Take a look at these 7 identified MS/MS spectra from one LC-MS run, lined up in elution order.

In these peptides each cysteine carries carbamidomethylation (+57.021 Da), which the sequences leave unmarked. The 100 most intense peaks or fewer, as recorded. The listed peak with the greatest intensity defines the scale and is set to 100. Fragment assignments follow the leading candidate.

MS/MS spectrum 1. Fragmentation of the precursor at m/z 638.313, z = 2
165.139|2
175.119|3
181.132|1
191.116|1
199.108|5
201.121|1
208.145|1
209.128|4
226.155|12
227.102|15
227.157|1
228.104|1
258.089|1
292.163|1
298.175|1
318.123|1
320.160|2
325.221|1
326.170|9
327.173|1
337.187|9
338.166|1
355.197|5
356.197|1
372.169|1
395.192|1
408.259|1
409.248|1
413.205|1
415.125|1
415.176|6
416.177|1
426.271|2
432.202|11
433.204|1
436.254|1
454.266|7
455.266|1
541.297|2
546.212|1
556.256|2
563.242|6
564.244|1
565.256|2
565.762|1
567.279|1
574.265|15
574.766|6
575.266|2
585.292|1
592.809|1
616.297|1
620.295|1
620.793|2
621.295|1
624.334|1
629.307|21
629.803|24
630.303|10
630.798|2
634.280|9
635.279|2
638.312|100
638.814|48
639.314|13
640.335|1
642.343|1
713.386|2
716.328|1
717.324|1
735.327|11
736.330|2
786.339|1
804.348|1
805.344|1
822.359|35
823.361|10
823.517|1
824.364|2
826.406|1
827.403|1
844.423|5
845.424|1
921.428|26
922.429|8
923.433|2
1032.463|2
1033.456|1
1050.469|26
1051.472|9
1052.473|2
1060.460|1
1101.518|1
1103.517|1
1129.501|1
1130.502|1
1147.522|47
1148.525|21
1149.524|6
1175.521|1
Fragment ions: 638.312 is prec^2, 638.814 is prec^2+i, 1147.522 is y10, 822.359 is y7, 921.428 is y8, 1050.469 is y9, 629.803 is prec-17^2, 629.307 is prec-18^2, 1148.525 is y10+i, 574.265 is y10^2, 227.102 is internal PE, 639.314 is prec^2+2i, 226.155 is b2, 432.202 is y3, 735.327 is y6, 630.303 is prec-17^2+i, 823.361 is y7+i, 634.280 is y5, 337.187 is b3-18, 326.170 is internal PEV, 1051.472 is y9+i, 922.429 is y8+i, 454.266 is b4, 415.176 is y3-17, 563.242 is y4, 574.766 is y10^2+i, 1149.524 is y10+2i, 355.197 is b3, 199.108 is internal PE-28, 844.423 is b8, 209.128 is b2-17, 175.119 is y1, 736.330 is y6+i, 824.364 is y7+2i, 1032.463 is y9-18, 1052.473 is y9+2i, 923.433 is y8+2i, 426.271 is a4, 575.266 is y10^2+2i, 565.256 is y10-18^2, 635.279 is y5+i, 541.297 is b5, 713.386 is b7, 413.205 is internal PEVS, 208.145 is b2-18, 436.254 is b4-18, 455.266 is b4+i, 845.424 is b8+i, 228.104 is internal PE+i, 433.204 is y3+i, 416.177 is y3-17+i, 565.762 is y10-18^2+i, 642.343 is b6, 327.173 is internal PEV+i, 564.244 is y4+i, 804.348 is y7-18, 585.292 is internal PEVSTA, 356.197 is b3+i, 826.406 is b8-18, 546.212 is y4-17, 258.089 is internal PC, 805.344 is y7-18+i, 624.334 is b6-18, 227.157 is b2+i, 827.403 is b8-18+i, 318.123 is y2-17
Matches: {"KPEVSTAMPCR": "99%"}
Matched intensity: 95% | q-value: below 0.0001

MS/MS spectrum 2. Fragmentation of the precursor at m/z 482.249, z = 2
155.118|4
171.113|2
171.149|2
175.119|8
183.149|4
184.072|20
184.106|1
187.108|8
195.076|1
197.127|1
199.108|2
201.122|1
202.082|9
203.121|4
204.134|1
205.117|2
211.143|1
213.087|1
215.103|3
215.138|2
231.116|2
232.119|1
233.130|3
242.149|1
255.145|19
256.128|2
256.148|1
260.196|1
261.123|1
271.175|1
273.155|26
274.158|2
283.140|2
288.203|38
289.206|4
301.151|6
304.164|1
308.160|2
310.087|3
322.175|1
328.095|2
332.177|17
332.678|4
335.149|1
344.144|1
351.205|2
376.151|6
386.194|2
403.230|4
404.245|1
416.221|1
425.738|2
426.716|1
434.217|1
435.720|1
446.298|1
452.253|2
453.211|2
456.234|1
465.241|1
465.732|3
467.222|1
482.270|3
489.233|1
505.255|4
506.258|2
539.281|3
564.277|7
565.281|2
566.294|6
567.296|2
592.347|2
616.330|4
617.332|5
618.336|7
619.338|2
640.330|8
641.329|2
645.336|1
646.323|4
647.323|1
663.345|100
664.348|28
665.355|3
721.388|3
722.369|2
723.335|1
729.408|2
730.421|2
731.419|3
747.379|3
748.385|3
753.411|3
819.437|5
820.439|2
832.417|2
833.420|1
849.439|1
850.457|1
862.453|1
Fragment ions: 663.345 is y5, 288.203 is y2, 664.348 is y5+i, 273.155 is a4, 184.072 is b3-18, 332.177 is y5^2, 202.082 is b3, 175.119 is y1, 566.294 is y4, 301.151 is b4, 376.151 is internal PYD, 819.437 is y7, 289.206 is y2+i, 646.323 is y5-17, 403.230 is y3, 332.678 is y5^2+i, 233.130 is internal PY-28, 665.355 is y5+2i, 274.158 is a4+i, 820.439 is y7+i, 283.140 is b4-18, 567.296 is y4+i, 261.123 is internal PY, 645.336 is y5-18, 489.233 is internal PYDL, 197.127 is internal VP, 647.323 is y5-17+i, 271.175 is y2-17
Matches: {"GSGVPYDLR": "99%"}
Matched intensity: 62% | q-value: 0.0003

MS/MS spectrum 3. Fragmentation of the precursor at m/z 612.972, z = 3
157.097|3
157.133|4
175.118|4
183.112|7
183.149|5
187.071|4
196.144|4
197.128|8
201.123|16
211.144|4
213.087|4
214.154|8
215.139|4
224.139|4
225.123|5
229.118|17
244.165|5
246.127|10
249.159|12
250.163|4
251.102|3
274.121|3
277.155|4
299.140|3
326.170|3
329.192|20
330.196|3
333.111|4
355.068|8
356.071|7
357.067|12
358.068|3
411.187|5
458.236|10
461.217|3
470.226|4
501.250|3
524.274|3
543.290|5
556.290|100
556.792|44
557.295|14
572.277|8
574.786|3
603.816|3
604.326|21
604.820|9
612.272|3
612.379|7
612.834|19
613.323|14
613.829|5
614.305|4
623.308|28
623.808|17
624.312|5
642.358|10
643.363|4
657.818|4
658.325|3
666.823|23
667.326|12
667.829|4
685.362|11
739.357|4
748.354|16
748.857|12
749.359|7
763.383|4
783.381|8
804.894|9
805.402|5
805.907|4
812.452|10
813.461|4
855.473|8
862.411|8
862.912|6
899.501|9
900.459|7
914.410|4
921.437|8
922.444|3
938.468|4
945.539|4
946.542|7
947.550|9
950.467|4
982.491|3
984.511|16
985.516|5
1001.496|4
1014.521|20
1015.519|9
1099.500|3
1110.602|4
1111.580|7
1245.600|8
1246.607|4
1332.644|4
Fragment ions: 623.308 is y10^2, 666.823 is y11^2, 623.808 is y10^2+i, 229.118 is b2, 748.354 is y12^2, 201.123 is a2, 667.326 is y11^2+i, 748.857 is y12^2+i, 804.894 is y13^2, 1245.600 is y10, 862.411 is y14^2, 900.459 is y7, 749.359 is y12^2+2i, 862.912 is y14^2+i, 805.402 is y13^2+i, 624.312 is y10^2+2i, 667.829 is y11^2+2i, 1001.496 is y8, 1246.607 is y10+i, 657.818 is b11-17^2, 1332.644 is y11, 763.383 is y6, 805.907 is y13^2+2i, 739.357 is y12-18^2, 658.325 is b11-17^2+i, 501.250 is y8^2, 574.786 is y9^2
Matches: {"LDIYSPFTHKEETEK": "99%"}
Matched intensity: 27% | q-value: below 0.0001
Probable co-eluting peptide: QIEGLLNPGER/2 at m/z 613.33, with 175.118 is y1, 458.236 is y4, 572.277 is y5, 685.362 is y6, 855.473 is y8, 984.511 is y9

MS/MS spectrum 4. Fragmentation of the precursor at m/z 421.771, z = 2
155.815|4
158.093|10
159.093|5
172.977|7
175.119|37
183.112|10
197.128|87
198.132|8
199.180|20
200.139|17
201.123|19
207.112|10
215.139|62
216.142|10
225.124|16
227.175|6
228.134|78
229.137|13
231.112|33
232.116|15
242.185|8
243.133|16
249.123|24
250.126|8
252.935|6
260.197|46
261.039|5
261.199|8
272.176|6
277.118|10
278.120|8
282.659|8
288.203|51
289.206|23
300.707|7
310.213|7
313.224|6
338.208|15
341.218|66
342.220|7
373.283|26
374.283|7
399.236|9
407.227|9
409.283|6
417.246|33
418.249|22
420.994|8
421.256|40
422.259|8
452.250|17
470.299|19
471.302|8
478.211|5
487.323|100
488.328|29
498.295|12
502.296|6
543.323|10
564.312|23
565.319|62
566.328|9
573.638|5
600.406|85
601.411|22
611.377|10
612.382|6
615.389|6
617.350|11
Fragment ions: 487.323 is y4, 600.406 is y5, 341.218 is internal LIN, 215.139 is a2, 260.197 is y2, 488.328 is y4+i, 373.283 is y3, 601.411 is y5+i, 470.299 is y4-17, 452.250 is b4-18, 225.124 is b2-18, 243.133 is b2, 338.208 is b3-18, 216.142 is a2+i, 261.199 is y2+i, 471.302 is y4-17+i, 242.185 is y2-18, 300.707 is y5^2, 342.220 is internal LIN+i, 374.283 is y3+i
Matches: {"ELINLIK": "90%"}
Matched intensity: 41% | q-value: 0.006

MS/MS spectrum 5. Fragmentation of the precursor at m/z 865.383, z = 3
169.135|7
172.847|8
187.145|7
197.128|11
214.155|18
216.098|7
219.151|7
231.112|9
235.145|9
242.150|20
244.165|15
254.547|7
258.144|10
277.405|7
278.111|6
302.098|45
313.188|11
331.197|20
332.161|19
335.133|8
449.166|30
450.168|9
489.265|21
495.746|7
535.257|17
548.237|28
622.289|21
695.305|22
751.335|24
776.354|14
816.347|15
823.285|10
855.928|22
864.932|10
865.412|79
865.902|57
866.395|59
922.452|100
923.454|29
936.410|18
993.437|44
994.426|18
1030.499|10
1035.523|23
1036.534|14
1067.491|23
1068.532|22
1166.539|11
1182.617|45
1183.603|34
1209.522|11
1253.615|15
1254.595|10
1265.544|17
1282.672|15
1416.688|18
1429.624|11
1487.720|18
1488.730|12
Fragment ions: 993.437 is y10, 751.335 is y7, 1067.491 is b9, 622.289 is y6, 331.197 is y3, 332.161 is b3-18, 936.410 is y9, 1265.544 is y13, 535.257 is y5, 244.165 is y2, 313.188 is y3-18, 1166.539 is b10, 231.112 is b2-18, 216.098 is internal TGG
Matches: {"FTTIM(+15.99)VDNEVYGNTGGQESGM(+15.99)SPK": "90%"}
Matched intensity: 21% | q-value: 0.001

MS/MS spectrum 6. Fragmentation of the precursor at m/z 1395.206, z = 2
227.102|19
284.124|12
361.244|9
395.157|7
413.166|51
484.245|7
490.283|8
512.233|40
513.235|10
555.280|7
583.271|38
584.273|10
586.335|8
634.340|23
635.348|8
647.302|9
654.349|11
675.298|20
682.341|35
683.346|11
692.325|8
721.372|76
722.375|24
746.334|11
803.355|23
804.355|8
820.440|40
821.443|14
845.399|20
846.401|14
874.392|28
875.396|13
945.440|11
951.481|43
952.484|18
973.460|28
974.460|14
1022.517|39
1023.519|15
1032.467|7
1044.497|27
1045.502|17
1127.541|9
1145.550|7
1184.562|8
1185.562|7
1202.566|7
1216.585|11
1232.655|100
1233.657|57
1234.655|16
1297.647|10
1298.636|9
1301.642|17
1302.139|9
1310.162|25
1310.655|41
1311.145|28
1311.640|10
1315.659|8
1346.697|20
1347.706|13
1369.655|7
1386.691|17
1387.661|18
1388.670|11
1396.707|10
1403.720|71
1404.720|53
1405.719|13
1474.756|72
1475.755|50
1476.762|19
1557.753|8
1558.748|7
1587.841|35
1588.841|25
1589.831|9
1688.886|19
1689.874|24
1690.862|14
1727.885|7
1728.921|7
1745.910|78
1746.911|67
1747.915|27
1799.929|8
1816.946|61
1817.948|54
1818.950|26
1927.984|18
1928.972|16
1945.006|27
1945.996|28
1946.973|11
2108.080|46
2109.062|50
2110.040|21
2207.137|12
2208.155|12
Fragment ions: 1232.655 is y12, 1745.910 is y18, 721.372 is y7, 1474.756 is y15, 1403.720 is y14, 1746.911 is y18+i, 1816.946 is y19, 1233.657 is y12+i, 1817.948 is y19+i, 1404.720 is y14+i, 413.166 is internal PEGE, 1475.755 is y15+i, 2108.080 is y21, 951.481 is y9, 1310.655 is y26^2+i, 512.233 is internal PEGEV, 820.440 is y8, 1022.517 is y10, 583.271 is b6, 1587.841 is y16, 682.341 is b7, 973.460 is b9, 1945.996 is y20+i, 1747.915 is y18+2i, 1945.006 is y20, 1044.497 is b10, 1818.950 is y19+2i, 1310.162 is y26^2, 1588.841 is y16+i, 722.375 is y7+i, 634.340 is y6, 1346.697 is y13, 845.399 is b8, 675.298 is internal PEGEVY, 1688.886 is y17, 1476.762 is y15+2i, 227.102 is internal PE, 1927.984 is y20-17, 952.484 is y9+i, 1301.642 is y26-17^2, 1045.502 is b10+i, 1386.691 is b14, 1928.972 is y20-17+i, 1234.655 is y12+2i, 1023.519 is y10+i, 821.443 is y8+i, 846.401 is b8+i, 974.460 is b9+i, 1405.719 is y14+2i, 1347.706 is y13+i, 284.124 is internal PEG, 2208.155 is y22+i, 2207.137 is y22, 683.346 is b7+i, 654.349 is a7, 513.235 is internal PEGEV+i, 584.273 is b6+i, 1297.647 is b13-18, 1302.139 is y26-17^2+i, 361.244 is y3, 1589.831 is y16+2i, 1184.562 is b12-18, 1557.753 is b16, 1315.659 is b13, 1799.929 is y19-17, 490.283 is y4, 635.348 is y6+i, 1202.566 is b12, 1369.655 is b14-17, 1185.562 is b12-18+i, 1558.748 is b16+i, 555.280 is a6, 1727.885 is y18-18
Matches: {"VAPEGEVYQAGTLAGNPLAMVSGSETLK": "99%"}
Matched intensity: 84% | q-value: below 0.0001

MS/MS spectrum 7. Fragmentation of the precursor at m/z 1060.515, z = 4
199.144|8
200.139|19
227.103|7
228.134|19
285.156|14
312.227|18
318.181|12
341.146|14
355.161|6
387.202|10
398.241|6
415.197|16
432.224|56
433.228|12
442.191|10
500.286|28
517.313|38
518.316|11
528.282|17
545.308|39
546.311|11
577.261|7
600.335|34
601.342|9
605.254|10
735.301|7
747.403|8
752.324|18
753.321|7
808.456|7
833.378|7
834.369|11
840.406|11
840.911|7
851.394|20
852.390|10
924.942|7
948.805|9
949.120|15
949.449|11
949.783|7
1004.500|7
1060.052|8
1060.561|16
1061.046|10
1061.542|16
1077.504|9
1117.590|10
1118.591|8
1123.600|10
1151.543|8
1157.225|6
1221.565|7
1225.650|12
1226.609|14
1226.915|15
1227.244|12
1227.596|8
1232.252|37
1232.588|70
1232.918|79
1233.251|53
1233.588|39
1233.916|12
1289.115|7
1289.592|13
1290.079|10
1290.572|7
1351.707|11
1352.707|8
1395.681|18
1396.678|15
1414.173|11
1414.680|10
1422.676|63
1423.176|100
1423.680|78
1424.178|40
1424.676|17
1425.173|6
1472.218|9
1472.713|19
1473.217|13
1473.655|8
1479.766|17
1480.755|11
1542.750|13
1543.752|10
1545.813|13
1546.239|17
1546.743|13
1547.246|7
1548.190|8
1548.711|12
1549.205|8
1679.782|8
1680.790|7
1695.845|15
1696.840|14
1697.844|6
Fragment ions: 1423.176 is b25^2+i, 1232.918 is y31^3+2i, 1423.680 is b25^2+2i, 1232.588 is y31^3+i, 1422.676 is b25^2, 432.224 is b4, 1233.251 is y31^3+3i, 1424.178 is b25^2+3i, 545.308 is b5, 517.313 is a5, 1232.252 is y31^3, 600.335 is y5, 1472.713 is y25^2+i, 1395.681 is b12, 752.324 is internal PENTYF, 528.282 is b5-17, 415.197 is b4-17, 1396.678 is b12+i, 341.146 is internal PEN, 285.156 is internal GIN, 1542.750 is y12, 1473.217 is y25^2+2i, 318.181 is b3, 433.228 is b4+i, 518.316 is a5+i, 840.406 is y13^2, 546.311 is b5+i, 1543.752 is y12+i, 605.254 is internal PENTY, 1117.590 is y9, 442.191 is internal PENT, 948.805 is b25^3, 1472.218 is y25^2, 601.342 is y5+i, 747.403 is y6, 1118.591 is y9+i, 840.911 is y13^2+i, 1289.115 is y21^2, 753.321 is internal PENTYF+i, 1004.500 is y8, 355.161 is internal PQE, 398.241 is internal GINI
Matches: {"FGINIPENTYFVPGLHNTTTDEVHFYDLEQFPQEVK": "99%"}
Matched intensity: 60% | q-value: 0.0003
Probable co-eluting peptide: VVILSEGADLDSLSAAYGVLK/2 at m/z 1060.58, with 199.144 is b2, 312.227 is b3, 808.456 is y8, 1123.600 is y11, 1351.707 is y13, 1479.766 is y15, 1695.845 is y17

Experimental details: Taxon: Aquifex aeolicus. Recorded for this sample: strain: VF5; material: cells; medium: SME mineral medium with thiosulfate under H2/CO2; time: late exponential phase; extract: total protein extract (5% SDS), S-Trap digestion. Proteins were digested with trypsin. For these measurements the instrument was Q Exactive and fragmentation was done by HCD.